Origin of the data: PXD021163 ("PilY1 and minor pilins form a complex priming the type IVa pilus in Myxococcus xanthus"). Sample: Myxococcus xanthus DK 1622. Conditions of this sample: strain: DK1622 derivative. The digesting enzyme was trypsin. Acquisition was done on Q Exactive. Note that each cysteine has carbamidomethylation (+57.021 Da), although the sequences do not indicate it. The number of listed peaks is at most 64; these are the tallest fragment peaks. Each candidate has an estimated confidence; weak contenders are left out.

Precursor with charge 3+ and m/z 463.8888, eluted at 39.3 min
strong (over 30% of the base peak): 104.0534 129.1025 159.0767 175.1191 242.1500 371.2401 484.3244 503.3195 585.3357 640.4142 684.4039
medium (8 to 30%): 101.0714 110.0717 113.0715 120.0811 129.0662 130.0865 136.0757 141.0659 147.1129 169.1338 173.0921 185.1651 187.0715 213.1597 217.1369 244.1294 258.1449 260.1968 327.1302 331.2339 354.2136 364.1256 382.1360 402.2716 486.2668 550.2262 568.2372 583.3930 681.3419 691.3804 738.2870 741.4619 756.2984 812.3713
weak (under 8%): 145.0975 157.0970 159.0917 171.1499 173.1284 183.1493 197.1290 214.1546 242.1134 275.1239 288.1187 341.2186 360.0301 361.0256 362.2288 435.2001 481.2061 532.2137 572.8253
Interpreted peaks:
104.0534 → imm M
129.1025 → y1-H2O
503.3195 → y5
147.1129 → y1
110.0717 → imm H
244.1294 → internal-TAA
260.1968 → y2
130.0865 → y1-NH3
382.1360 → b3
402.2716 → y4
550.2262 → b5-H2O
331.2339 → y3
364.1256 → b3-H2O
756.2984 → b7
691.3804 → y7
568.2372 → b5
738.2870 → b7-H2O
481.2061 → b4
Possible peptides:
#1 EDHVSMGMTAALK: 99%
Precursor error: +1.3 ppm; Intensity explained: 32%; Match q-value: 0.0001; Protein match: Histidine ammonia-lyase (hutH, Q1D6R1); Location: 416-428; Taxon: Myxococcus xanthus
Likely also present: DATGVLPVR, 2+, precursor 464.27. Ions: y1 175.1191, b2 187.0715, b3 288.1187, y3 371.2401, y4 484.3244, y5 583.3930, y6 640.4142, y7 741.4619